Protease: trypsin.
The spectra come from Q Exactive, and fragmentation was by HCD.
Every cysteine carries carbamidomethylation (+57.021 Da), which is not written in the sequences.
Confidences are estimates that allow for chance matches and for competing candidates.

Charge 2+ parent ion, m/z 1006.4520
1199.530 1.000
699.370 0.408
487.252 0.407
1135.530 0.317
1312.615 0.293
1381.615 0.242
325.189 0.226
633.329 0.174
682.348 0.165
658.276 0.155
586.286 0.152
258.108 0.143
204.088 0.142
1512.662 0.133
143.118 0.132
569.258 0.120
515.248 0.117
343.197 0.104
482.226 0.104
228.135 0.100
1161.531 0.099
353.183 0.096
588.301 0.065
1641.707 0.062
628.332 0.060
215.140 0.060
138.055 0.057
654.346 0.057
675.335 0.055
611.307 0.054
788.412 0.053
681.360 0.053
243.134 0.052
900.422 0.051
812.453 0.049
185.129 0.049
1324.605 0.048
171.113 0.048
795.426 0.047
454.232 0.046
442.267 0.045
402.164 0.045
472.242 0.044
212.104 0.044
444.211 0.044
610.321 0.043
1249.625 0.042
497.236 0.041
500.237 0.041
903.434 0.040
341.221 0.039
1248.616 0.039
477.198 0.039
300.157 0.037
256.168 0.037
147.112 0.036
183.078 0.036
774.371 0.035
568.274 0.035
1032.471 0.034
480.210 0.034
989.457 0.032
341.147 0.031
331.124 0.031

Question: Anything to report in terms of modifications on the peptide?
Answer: Nope.

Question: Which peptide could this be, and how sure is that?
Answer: EAGIEMGYEEDLSTPNEK
Reliability: almost certain

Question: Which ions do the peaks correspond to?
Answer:
- y1, 147.112
- b2-H2O, 183.078
- b3, 258.108
- int GIE, 300.157
- int PNE, 341.147
- b4-H2O, 353.183
- a5, 472.242
- b5-H2O, 482.226
- y4, 487.252
- b5, 500.237
- y5, 588.301
- y6, 675.335
- y7, 788.412
- y8, 903.434
- y9, 1032.471
- y10, 1161.531
- y11, 1324.605
- y12, 1381.615
- y13, 1512.662
- y14, 1641.707

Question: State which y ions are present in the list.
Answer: y1, y4, y5, y6, y7, y8, y9, y10, y11, y12, y13 and y14.

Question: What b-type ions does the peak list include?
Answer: b3 and b5.

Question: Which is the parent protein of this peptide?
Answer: Aspartate--tRNA ligase, cytoplasmic (NEMVEDRAFT_v1g205625, A7S265), residues 362 to 379.